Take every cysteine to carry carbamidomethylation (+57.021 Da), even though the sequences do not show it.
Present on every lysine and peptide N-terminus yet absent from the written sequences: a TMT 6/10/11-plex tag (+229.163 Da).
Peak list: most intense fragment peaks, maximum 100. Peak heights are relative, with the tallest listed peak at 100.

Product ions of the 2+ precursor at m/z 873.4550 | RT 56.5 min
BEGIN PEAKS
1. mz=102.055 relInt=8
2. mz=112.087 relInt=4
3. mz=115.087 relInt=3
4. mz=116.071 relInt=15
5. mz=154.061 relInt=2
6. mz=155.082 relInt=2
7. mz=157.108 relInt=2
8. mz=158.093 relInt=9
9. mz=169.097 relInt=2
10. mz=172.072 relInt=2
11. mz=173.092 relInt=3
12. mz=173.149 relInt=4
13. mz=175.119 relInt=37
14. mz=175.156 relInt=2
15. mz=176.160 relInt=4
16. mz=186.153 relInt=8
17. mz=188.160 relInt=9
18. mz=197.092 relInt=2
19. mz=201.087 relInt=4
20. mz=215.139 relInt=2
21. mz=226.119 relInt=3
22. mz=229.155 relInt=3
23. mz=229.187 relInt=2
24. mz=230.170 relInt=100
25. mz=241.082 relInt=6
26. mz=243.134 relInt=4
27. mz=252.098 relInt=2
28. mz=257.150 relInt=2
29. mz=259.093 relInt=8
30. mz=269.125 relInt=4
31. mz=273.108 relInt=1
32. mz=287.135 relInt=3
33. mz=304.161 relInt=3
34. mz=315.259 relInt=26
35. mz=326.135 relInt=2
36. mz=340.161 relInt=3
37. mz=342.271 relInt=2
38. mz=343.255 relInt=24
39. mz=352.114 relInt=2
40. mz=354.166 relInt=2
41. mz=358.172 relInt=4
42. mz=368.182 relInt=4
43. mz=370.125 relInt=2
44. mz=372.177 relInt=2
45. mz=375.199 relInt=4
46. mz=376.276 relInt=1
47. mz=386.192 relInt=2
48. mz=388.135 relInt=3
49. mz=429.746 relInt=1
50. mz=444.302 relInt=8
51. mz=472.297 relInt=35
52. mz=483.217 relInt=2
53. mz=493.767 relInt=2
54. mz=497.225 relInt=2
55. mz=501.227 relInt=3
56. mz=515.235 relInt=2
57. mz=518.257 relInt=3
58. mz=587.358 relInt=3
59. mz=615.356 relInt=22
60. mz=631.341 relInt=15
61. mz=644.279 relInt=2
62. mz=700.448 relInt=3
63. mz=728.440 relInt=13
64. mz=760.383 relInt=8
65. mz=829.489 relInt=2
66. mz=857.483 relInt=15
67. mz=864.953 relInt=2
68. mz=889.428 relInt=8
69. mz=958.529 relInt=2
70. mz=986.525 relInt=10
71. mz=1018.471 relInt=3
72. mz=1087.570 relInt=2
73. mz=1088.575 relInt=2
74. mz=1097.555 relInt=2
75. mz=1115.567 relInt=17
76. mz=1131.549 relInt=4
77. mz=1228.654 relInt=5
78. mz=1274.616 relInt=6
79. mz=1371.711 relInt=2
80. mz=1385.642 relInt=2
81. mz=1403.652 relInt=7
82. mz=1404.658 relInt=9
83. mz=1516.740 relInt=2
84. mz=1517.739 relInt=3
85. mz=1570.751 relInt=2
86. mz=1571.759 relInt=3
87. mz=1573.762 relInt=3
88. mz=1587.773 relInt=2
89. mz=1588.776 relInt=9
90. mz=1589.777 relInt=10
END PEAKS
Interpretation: IEE(+14.02)LEEEIE(+14.02)AER (about even) or IEE(+14.02)LEEELE(+14.02)AER (about even)
Measured neutral mass: 1744.895 Da
Fragment matches (first sequence):
175.119 → y1
304.161 → y2
375.199 → y3
518.257 → y4
631.341 → y5
760.383 → y6
889.428 → y7
1018.471 → y8
1131.549 → y9
1274.616 → y10
1403.652 → y11
343.255 → b1
472.297 → b2
615.356 → b3
728.440 → b4
857.483 → b5
986.525 → b6
1115.567 → b7
1228.654 → b8
1371.711 → b9
157.108 → y1-H2O
158.093 → y1-NH3
287.135 → y2-NH3
358.172 → y3-NH3
501.227 → y4-NH3
1385.642 → y11-H2O
1097.555 → b7-H2O
315.259 → a1
444.302 → a2
587.358 → a3
700.448 → a4
829.489 → a5
958.529 → a6
1087.570 → a7
173.092 → internal AE-CO
201.087 → internal AE
215.139 → internal LE-CO
229.155 → internal E(+14.02)L-CO
241.082 → internal EE-H2O
243.134 → internal LE
257.150 → internal E(+14.02)L
259.093 → internal EE
273.108 → internal EE(+14.02)
354.166 → internal LEE-H2O
368.182 → internal EE(+14.02)L-H2O
370.125 → internal EEE-H2O
372.177 → internal LEE
386.192 → internal EE(+14.02)L
388.135 → internal EEE
515.235 → internal EE(+14.02)LE
102.055 → imm E
112.087 → imm R-NH3
230.170 → tag ion
1088.575 → a7 13C
1404.658 → y11 13C

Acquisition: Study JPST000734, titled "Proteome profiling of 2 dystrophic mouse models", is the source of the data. Biological source: Mus musculus. Sample details: strain: C57BL/6 background; material: tibialis anterior muscle; health: mixed: healthy and Duchenne muscular dystrophy models; time: 80 weeks of age; multiplexed genotypes: wild type, mdx, mdx52 (3 mice each); fraction: IEF fraction 18. Protease: trypsin. Acquisition: HCD on Q Exactive.